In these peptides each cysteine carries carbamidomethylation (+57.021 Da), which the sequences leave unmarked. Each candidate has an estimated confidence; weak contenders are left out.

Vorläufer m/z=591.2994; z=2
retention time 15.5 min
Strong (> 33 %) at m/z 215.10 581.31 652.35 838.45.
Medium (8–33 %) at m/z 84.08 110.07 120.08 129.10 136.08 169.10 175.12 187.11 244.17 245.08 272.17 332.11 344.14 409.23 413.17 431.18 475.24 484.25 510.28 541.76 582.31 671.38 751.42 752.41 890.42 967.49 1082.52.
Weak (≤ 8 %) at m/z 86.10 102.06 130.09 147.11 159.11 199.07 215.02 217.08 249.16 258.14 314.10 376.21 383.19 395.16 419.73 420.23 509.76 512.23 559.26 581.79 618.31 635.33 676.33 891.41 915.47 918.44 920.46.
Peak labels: y1 +R 175.12; y2 +P 272.17; y3 +H 409.23; y4 +T 510.28; y5 +A 581.31; y6 +A 652.35; y7 +V 751.42; y7^2 376.21; y8 +S 838.45; y8^2 419.73; y9 +E 967.49; y9^2 484.25; y10 +D 1082.52; y10^2 541.76; b2 +VD 215.10; b3 +E 344.14; b4 +S 431.18; y6-NH3 635.33; y9-H2O^2 475.24; b4-H2O 413.17; b5-H2O 512.23; a2 187.11; internal ES-H2O 199.07; internal ES 217.08; internal DE 245.08; internal SVA 258.14; internal DES-H2O 314.10; internal DES 332.11; immonium E 102.06; immonium H 110.07
Ranking:
1. VDESVAATHPR (prob. 99%)
Precursor mass error: +0.5 ppm | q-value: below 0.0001 | Observed mass: 1180.584 Da

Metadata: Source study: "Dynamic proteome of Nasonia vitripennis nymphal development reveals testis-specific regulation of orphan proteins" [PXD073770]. Sample source (organism): Nasonia vitripennis. Proteolytic enzyme: trypsin. What were the spectra measured on? Q Exactive HF.